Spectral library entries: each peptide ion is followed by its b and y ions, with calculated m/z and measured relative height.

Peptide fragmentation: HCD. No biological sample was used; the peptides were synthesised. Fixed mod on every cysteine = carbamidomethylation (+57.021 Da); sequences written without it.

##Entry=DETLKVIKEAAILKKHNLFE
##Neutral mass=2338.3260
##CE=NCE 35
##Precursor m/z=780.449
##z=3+
mz | Relative % | Annotation
148.060 | 24.0 | y1
245.077 | 100.0 | b2
295.129 | 53.0 | y2
346.124 | 88.0 | b3
408.213 | 2.0 | y3
458.256 | 6.0 | y7 2+
459.209 | 16.0 | b4
514.798 | 8.0 | y8 2+
522.256 | 3.0 | y4
528.800 | 10.0 | b9 2+
564.319 | 13.0 | b10 2+
571.340 | 7.0 | y9 2+
587.304 | 8.0 | b5
599.838 | 7.0 | b11 2+
606.859 | 4.0 | y10 2+
642.377 | 23.0 | y11 2+
656.380 | 5.0 | b12 2+
659.315 | 21.0 | y5
686.372 | 39.0 | b6
706.898 | 5.0 | y12 2+
770.946 | 8.0 | y13 2+
787.410 | 17.0 | y6
799.456 | 24.0 | b7
827.488 | 8.0 | y14 2+
841.017 | 2.0 | b15 2+
877.022 | 13.0 | y15 2+
909.546 | 2.0 | b16 2+
915.505 | 18.0 | y7
927.551 | 2.0 | b8
941.070 | 13.0 | y16 2+
997.612 | 2.0 | y17 2+
1023.109 | 3.0 | b18 2+
1028.589 | 19.0 | y8
1048.135 | 3.0 | y18 2+
1056.594 | 3.0 | b9
1127.631 | 2.0 | b10
1141.673 | 6.0 | y9
1198.668 | 4.0 | b11
1212.710 | 4.0 | y10
1283.747 | 3.0 | y11
1412.790 | 1.0 | y12
END

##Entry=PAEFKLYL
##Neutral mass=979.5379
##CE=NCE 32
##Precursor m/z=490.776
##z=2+
mz | Relative % | Annotation
132.102 | 44.0 | y1
169.097 | 100.0 | b2
295.165 | 62.0 | y2
298.140 | 69.0 | b3
343.697 | 18.0 | b6 2+
408.249 | 5.0 | y3
425.229 | 28.0 | b7 2+
445.208 | 44.0 | b4
536.344 | 27.0 | y4
573.303 | 42.0 | b5
683.413 | 22.0 | y5
686.387 | 33.0 | b6
812.455 | 28.0 | y6
849.451 | 15.0 | b7
END

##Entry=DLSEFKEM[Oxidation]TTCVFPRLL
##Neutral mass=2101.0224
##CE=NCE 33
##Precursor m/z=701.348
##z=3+
mz | Relative % | Annotation
132.102 | 33.0 | y1
229.118 | 77.0 | b2
245.186 | 10.0 | y2
249.674 | 4.0 | y4 2+
316.150 | 13.0 | b3
323.208 | 5.0 | y5 2+
401.287 | 6.0 | y3
498.340 | 100.0 | y4
627.323 | 5.0 | y10 2+
645.408 | 85.0 | y5
744.477 | 46.0 | y6
755.891 | 17.0 | y12 2+
829.426 | 20.0 | y13 2+
849.399 | 8.0 | b7
904.507 | 52.0 | y7
937.463 | 27.0 | y15 2+
1005.555 | 15.0 | y8
1106.603 | 9.0 | y9
1253.638 | 4.0 | y10
END

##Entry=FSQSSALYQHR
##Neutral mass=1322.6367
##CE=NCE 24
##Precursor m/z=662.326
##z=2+
mz | Relative % | Annotation
175.119 | 16.7 | y1
312.178 | 33.3 | y2
440.236 | 33.3 | y3
450.198 | 16.7 | b4
545.275 | 83.3 | y9 2+
588.791 | 83.3 | y10 2+
603.300 | 83.3 | y4
716.384 | 66.7 | y5
787.421 | 66.7 | y6
874.453 | 66.7 | y7
961.485 | 100.0 | y8
1089.544 | 16.7 | y9
END

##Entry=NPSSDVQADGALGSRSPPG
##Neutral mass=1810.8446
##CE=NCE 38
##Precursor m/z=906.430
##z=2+
mz | Relative % | Annotation
173.092 | 28.0 | y2
212.103 | 39.0 | b2
270.145 | 58.0 | y3
299.135 | 6.0 | b3
357.177 | 6.0 | y4
501.194 | 18.0 | b5
513.278 | 6.0 | y5
600.310 | 12.0 | y6
657.331 | 35.0 | y7
770.416 | 19.0 | y8
841.453 | 9.0 | y9
898.474 | 100.0 | y10
1013.501 | 26.0 | y11
1084.538 | 46.0 | y12
1212.597 | 37.0 | y13
1311.665 | 17.0 | y14
1426.692 | 8.0 | y15
1513.724 | 12.0 | y16
1600.756 | 9.0 | y17
END

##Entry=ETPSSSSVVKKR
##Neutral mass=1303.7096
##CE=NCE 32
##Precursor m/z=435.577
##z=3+
mz | Relative % | Annotation
175.119 | 19.0 | y1
216.158 | 2.0 | y3 2+
231.098 | 9.0 | b2
265.692 | 5.0 | y4 2+
303.214 | 12.0 | y2
315.227 | 2.0 | y5 2+
358.742 | 8.0 | y6 2+
402.259 | 16.0 | y7 2+
431.309 | 30.0 | y3
445.775 | 38.0 | y8 2+
489.291 | 100.0 | y9 2+
530.377 | 35.0 | y4
537.817 | 67.0 | y10 2+
629.446 | 13.0 | y5
716.478 | 19.0 | y6
803.510 | 19.0 | y7
890.542 | 23.0 | y8
977.574 | 30.0 | y9
END

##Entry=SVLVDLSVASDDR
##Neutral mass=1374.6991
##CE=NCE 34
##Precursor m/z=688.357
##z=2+
mz | Relative % | Annotation
175.119 | 30.0 | y1
187.108 | 99.0 | b2
290.146 | 50.0 | y2
300.192 | 80.0 | b3
399.260 | 7.0 | b4
405.173 | 5.0 | y3
492.205 | 17.0 | y4
514.287 | 7.0 | b5
563.242 | 42.0 | y5
627.371 | 1.0 | b6
662.310 | 30.0 | y6
749.342 | 73.0 | y7
862.427 | 43.0 | y8
977.453 | 100.0 | y9
1076.522 | 46.0 | y10
1189.606 | 22.0 | y11
END

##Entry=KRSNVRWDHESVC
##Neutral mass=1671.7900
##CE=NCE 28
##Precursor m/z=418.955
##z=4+
mz | Relative % | Annotation
179.048 | 75.0 | y1
278.117 | 2.2 | y2
348.190 | 2.2 | b8 3+
371.228 | 2.2 | b6 2+
393.876 | 28.3 | b9 3+
436.890 | 58.7 | b10 3+
465.901 | 100.0 | b11 3+
498.924 | 5.4 | b12 3+
521.781 | 44.6 | b8 2+
590.310 | 50.0 | b9 2+
654.831 | 12.0 | b10 2+
698.347 | 13.0 | b11 2+
END

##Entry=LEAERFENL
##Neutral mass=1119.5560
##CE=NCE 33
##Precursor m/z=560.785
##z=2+
mz | Relative % | Annotation
132.102 | 6.0 | y1
243.134 | 29.0 | b2
246.145 | 5.0 | y2
314.171 | 2.0 | b3
599.315 | 4.0 | b5
678.357 | 6.0 | y5
746.383 | 2.0 | b6
807.400 | 11.0 | y6
875.426 | 18.0 | b7
878.437 | 100.0 | y7
989.469 | 20.0 | b8
1007.479 | 39.0 | y8
END

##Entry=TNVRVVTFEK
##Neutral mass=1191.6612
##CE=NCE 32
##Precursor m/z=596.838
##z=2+
mz | Relative % | Annotation
147.113 | 85.0 | y1
216.098 | 17.0 | b2
276.155 | 35.0 | y2
315.166 | 3.0 | b3
335.206 | 2.0 | b6 2+
385.730 | 8.0 | b7 2+
423.224 | 22.0 | y3
459.264 | 2.0 | b8 2+
471.267 | 11.0 | b4
489.293 | 4.0 | y8 2+
524.271 | 20.0 | y4
546.314 | 8.0 | y9 2+
570.336 | 11.0 | b5
623.340 | 5.0 | y5
669.404 | 35.0 | b6
722.408 | 7.0 | y6
770.452 | 60.0 | b7
878.509 | 4.0 | y7
917.520 | 72.0 | b8
977.578 | 5.0 | y8
1046.563 | 100.0 | b9
1091.621 | 2.0 | y9
END

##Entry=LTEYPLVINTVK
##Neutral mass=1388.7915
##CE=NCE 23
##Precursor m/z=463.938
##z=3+
mz | Relative % | Annotation
147.113 | 10.7 | y1
215.139 | 21.3 | b2
287.682 | 5.3 | y5 2+
337.216 | 5.3 | y6 2+
344.182 | 9.3 | b3
347.229 | 8.0 | y3
442.284 | 6.7 | y8 2+
461.272 | 17.3 | y4
507.245 | 46.7 | b4
574.356 | 50.7 | y5
604.298 | 73.3 | b5
673.424 | 33.3 | y6
717.382 | 100.0 | b6
816.450 | 30.7 | b7
END

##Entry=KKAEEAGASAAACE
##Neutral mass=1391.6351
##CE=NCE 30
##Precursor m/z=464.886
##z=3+
mz | Relative % | Annotation
129.102 | 16.0 | b2 2+
148.060 | 100.0 | y1
257.197 | 3.0 | b2
308.091 | 89.0 | y2
328.234 | 3.0 | b3
329.182 | 2.0 | b6 2+
379.128 | 6.0 | y3
393.211 | 9.0 | b8 2+
436.727 | 18.0 | b9 2+
457.277 | 5.0 | b4
472.246 | 70.0 | b10 2+
507.764 | 93.0 | b11 2+
543.283 | 37.0 | b12 2+
586.320 | 10.0 | b5
623.298 | 6.0 | b13 2+
657.357 | 19.0 | b6
714.378 | 6.0 | b7
785.415 | 15.0 | b8
872.447 | 8.0 | b9
943.484 | 17.0 | b10
1014.521 | 14.0 | b11
1085.559 | 14.0 | b12
END

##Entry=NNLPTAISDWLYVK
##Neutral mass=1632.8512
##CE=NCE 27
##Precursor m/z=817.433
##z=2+
mz | Relative % | Annotation
147.113 | 3.0 | y1
229.093 | 100.0 | b2
246.181 | 3.0 | y2
342.177 | 61.0 | b3
409.245 | 5.0 | y3
522.329 | 2.0 | y4
611.315 | 2.0 | b6
646.848 | 22.0 | y11 2+
703.390 | 9.0 | y12 2+
708.408 | 6.0 | y5
724.399 | 2.0 | b7
823.435 | 2.0 | y6
910.467 | 14.0 | y7
1023.551 | 9.0 | y8
1094.588 | 5.0 | y9
1195.636 | 5.0 | y10
1292.688 | 92.0 | y11
1405.773 | 4.0 | y12
END

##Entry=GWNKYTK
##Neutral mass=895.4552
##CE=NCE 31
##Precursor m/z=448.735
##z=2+
mz | Relative % | Annotation
147.113 | 50.0 | y1
244.108 | 74.0 | b2
248.160 | 29.0 | y2
327.184 | 8.0 | y5 2+
358.151 | 7.0 | b3
411.224 | 54.0 | y3
420.224 | 14.0 | y6 2+
486.246 | 6.0 | b4
539.319 | 23.0 | y4
649.309 | 13.0 | b5
653.362 | 100.0 | y5
750.357 | 11.0 | b6
END